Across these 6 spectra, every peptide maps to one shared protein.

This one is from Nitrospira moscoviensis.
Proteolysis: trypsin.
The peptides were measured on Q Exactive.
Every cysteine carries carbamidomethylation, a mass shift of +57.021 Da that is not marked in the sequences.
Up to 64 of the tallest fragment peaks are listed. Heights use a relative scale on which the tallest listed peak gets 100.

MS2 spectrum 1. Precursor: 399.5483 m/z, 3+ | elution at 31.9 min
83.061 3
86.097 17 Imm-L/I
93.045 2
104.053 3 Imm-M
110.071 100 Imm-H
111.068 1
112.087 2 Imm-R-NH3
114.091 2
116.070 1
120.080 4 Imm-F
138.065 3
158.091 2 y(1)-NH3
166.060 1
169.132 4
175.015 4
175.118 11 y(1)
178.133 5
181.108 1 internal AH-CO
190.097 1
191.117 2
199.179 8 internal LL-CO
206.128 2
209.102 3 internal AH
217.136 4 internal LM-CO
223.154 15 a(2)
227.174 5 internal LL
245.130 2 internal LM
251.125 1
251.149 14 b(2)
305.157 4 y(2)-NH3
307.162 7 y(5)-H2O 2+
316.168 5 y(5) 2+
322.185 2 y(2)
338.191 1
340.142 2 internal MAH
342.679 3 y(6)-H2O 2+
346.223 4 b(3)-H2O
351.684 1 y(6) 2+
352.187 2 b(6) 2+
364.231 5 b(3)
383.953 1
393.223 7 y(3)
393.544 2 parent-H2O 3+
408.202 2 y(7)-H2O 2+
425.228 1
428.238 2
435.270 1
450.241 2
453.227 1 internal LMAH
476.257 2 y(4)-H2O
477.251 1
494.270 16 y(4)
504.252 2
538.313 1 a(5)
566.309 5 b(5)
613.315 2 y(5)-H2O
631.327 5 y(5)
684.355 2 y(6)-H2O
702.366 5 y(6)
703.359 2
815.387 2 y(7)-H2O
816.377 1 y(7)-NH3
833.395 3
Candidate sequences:
- HLLMAHTAFR [99%]

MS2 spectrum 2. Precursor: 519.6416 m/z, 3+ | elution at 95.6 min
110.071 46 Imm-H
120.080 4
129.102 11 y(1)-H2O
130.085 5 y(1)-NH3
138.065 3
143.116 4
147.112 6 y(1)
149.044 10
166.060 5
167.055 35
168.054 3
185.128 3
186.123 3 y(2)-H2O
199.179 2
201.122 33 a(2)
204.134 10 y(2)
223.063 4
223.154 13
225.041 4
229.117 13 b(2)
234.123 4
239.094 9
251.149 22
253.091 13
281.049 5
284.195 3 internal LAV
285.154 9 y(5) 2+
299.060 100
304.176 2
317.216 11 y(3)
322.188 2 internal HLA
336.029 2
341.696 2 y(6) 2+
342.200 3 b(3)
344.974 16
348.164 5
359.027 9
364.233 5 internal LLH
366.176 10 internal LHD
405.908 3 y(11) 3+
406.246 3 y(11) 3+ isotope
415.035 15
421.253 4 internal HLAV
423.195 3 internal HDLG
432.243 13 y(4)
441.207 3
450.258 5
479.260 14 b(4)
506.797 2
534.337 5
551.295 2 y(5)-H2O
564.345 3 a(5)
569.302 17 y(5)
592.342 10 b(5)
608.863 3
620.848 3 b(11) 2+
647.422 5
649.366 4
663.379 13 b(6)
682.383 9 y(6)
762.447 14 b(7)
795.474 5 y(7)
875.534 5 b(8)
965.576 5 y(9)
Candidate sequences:
- DLLHLAVLLHDLGK [99%]

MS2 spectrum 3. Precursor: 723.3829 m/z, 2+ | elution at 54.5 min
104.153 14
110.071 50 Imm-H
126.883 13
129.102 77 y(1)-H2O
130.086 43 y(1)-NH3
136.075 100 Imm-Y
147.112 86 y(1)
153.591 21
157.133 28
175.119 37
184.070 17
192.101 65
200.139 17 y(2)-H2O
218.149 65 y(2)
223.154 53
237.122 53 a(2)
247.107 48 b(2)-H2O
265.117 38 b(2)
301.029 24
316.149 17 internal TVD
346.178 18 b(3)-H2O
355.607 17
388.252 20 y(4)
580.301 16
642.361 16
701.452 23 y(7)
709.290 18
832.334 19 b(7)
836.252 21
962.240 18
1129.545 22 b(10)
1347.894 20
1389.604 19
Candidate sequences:
- YTVDEHSLLAVAK [99%]

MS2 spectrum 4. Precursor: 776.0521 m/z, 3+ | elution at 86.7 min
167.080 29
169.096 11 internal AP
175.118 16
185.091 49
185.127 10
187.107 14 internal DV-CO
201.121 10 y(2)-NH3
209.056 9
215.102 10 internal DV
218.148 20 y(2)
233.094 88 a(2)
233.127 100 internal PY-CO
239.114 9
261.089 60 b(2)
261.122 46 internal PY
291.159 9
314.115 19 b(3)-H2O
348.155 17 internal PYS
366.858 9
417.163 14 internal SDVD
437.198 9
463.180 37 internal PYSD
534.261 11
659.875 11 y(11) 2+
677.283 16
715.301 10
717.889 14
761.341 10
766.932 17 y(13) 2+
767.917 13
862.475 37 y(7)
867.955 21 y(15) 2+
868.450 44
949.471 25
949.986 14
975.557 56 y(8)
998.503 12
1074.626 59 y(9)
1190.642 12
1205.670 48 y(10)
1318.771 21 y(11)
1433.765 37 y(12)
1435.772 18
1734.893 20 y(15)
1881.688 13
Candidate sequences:
- EMAPYSDVDLMVLYRPEVAK [99%]

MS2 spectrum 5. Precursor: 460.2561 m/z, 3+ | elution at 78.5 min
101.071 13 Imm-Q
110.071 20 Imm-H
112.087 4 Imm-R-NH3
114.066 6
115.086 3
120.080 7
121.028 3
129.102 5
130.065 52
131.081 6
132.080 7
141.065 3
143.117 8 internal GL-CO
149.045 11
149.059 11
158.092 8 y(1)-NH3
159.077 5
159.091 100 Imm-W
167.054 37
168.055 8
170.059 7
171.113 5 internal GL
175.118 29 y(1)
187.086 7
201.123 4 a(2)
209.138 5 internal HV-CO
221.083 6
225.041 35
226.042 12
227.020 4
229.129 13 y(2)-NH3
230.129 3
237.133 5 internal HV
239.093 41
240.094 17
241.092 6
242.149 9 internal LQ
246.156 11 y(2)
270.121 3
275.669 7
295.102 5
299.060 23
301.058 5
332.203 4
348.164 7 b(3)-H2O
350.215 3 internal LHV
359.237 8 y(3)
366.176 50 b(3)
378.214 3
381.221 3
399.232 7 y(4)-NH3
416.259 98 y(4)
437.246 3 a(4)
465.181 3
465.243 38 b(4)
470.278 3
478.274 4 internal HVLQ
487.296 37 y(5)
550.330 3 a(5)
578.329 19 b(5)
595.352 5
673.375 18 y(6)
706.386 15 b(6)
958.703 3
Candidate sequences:
- DLHVLQWAGLAR [99%]

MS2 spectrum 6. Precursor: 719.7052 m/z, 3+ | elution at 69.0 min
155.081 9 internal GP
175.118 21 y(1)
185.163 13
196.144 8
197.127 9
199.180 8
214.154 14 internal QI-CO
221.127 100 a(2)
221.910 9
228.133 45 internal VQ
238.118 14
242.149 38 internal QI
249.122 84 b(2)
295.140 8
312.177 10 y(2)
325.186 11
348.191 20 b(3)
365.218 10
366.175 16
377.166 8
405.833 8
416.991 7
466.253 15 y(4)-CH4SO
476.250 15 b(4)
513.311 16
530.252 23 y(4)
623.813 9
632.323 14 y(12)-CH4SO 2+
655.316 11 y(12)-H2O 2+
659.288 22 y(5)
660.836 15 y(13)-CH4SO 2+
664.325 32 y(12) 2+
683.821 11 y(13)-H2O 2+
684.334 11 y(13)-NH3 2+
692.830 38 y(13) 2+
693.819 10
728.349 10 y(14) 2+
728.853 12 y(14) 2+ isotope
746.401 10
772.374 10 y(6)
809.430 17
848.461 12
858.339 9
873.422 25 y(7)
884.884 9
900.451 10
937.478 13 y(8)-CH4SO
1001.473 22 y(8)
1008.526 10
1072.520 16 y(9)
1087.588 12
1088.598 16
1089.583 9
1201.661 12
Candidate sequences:
- TFVQILAGPGTAQTLEAM(ox)HR [99%]

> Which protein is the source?
Bifunctional uridylyltransferase/uridylyl-removing enzyme (glnD, A0A0K2GAR8).

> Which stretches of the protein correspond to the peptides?
EMAPYSDVDLMVLYRPEVAK (88-107), DLHVLQWAGLAR (218-229), TFVQILAGPGTAQTLEAMHR (413-432), YTVDEHSLLAVAK (458-470), DLLHLAVLLHDLGK (492-505), HLLMAHTAFR (543-552).

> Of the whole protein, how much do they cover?
89 of 891 residues; coverage 10%.